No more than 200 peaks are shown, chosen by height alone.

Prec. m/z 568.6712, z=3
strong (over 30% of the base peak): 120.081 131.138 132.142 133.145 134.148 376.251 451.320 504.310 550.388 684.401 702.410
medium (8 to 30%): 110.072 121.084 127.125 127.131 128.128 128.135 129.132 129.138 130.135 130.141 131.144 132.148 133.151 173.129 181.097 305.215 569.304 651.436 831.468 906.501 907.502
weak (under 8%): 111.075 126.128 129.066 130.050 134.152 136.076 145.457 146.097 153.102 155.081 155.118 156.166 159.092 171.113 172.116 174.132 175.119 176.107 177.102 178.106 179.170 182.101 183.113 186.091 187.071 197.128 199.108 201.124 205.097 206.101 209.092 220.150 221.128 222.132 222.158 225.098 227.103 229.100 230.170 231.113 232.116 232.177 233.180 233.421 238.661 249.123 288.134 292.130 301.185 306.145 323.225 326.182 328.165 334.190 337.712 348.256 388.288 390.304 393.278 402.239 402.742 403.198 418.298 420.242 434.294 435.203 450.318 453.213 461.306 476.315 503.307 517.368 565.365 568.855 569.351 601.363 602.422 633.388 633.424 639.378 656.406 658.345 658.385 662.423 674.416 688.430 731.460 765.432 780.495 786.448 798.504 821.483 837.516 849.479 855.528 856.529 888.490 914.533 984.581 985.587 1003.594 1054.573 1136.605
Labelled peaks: {"451.320": "y1", "550.388": "y2", "651.436": "y3", "798.504": "y4", "855.528": "y5", "376.251": "b1", "504.310": "b2", "601.363": "b3", "702.410": "b4", "849.479": "b5", "906.501": "b6", "434.294": "y1-NH3", "633.424": "y3-H2O", "780.495": "y4-H2O", "837.516": "y5-H2O", "984.581": "y6-H2O", "684.401": "b4-H2O", "831.468": "b5-H2O", "888.490": "b6-H2O", "1136.605": "b8-H2O", "348.256": "a1", "476.315": "a2", "674.416": "a4", "821.483": "a5", "171.113": "internal PT-CO", "173.129": "internal TV-CO", "177.102": "internal FG-CO", "181.097": "internal PT-H2O", "183.113": "internal TV-H2O", "199.108": "internal PT", "201.124": "internal TV", "205.097": "internal FG", "221.128": "internal TF-CO", "231.113": "internal TF-H2O", "249.123": "internal TF", "288.134": "internal TFG-H2O", "306.145": "internal TFG", "403.198": "internal PTFG", "453.213": "internal TFGF", "120.081": "imm F", "305.215": "cleaved tag", "126.128": "tag reporter", "127.125": "tag reporter", "127.131": "tag reporter", "128.128": "tag reporter", "128.135": "tag reporter", "129.132": "tag reporter", "129.138": "tag reporter", "130.135": "tag reporter", "130.141": "tag reporter", "131.138": "tag reporter", "131.144": "tag reporter", "132.142": "tag reporter", "132.148": "tag reporter", "133.145": "tag reporter", "133.151": "tag reporter", "134.148": "tag reporter", "134.152": "tag reporter", "121.084": "imm F isotope", "172.116": "internal PT-CO isotope", "174.132": "internal TV-CO isotope", "178.106": "internal FG-CO isotope", "182.101": "internal PT-H2O isotope", "206.101": "internal FG isotope", "222.132": "internal TF-CO isotope", "232.116": "internal TF-H2O isotope", "907.502": "b6 isotope"}
Top candidate: (tmtpro)-AQPTFGFTVK(tmtpro)
ID confidence: 99%
Alternative assignments: none
Chemical formula: C68[13C]14H128N14[15N]4O20; Calculated monoisotopic mass: 1702.9903 Da; Intensity explained: 85%; Bond coverage: 9 of 9; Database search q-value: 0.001; Source protein: Avidin-like (LOC103064171, A0A9F3QW55); Protein positions: 43-52; Protein's organism: Python bivittatus; Precursor neutral mass: 1702.992 Da

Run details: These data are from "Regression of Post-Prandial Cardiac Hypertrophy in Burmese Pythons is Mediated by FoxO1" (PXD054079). Biological source: Python bivittatus. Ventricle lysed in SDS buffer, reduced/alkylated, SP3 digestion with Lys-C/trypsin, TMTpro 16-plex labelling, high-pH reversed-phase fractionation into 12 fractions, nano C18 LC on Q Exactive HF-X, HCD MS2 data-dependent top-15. Sample conditions: material: heart ventricle tissue; mixed: pooled feeding timepoints (TMT multiplex). Peptides were produced with trypsin as the protease. The data come from Q Exactive HF-X. Peaks come from MaxQuant's processed lists, in which most multiply charged fragments are given as 1+.